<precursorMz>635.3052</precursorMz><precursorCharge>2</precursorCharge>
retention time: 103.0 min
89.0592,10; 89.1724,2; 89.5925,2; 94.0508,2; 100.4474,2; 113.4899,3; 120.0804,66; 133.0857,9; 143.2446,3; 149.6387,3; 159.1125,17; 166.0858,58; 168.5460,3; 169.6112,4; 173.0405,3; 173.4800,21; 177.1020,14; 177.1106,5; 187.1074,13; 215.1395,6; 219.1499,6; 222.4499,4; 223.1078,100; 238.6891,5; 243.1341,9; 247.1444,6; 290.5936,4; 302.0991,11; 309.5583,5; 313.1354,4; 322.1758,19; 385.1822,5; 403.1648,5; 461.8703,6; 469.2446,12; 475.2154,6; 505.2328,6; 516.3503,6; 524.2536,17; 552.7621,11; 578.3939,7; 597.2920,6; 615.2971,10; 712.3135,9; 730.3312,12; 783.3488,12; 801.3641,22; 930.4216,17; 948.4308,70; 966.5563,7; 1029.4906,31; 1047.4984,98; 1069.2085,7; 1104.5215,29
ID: SVLEADDAFVGF, probability 0.99
Mods: none; Precursor error: +2.6 ppm; Explained intensity: 77%; Bond coverage: 7 of 11; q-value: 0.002; Species: Homo sapiens; Order taken from the database: S1-V2, L3-D6
Annotated peaks:
| m/z | ion |
|---|---|
| 120.0804 | imm. F |
| 159.1125 | a2 |
| 166.0858 | y1 |
| 187.1074 | b2 |
| 215.1395 | LE-CO internal |
| 219.1499 | FV-CO internal |
| 223.1078 | y2 |
| 243.1341 | LE internal |
| 247.1444 | FV internal |
| 302.0991 | ADD internal |
| 322.1758 | y3 |
| 469.2446 | y4 |
| 597.2920 | b6-H2O |
| 615.2971 | b6 |
| 712.3135 | b7-H2O |
| 730.3312 | b7 |
| 783.3488 | b8-H2O |
| 801.3641 | b8 |
| 930.4216 | b9-H2O |
| 948.4308 | b9 |
| 1029.4906 | b10-H2O |
| 1047.4984 | b10 |
| 1104.5215 | b11 |

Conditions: The sample was prepared from Homo sapiens. Sample details: run type: fraction series; strain: SK-N-MC expressing HLA-A*02:01; material: cells; health: Ewing sarcoma; treatment: untreated; extract: HLA class I peptides (bb7.2 immunoprecipitation); fraction: 3. The experiment did not involve protease digestion of the sample. MS/MS acquired on Orbitrap Fusion.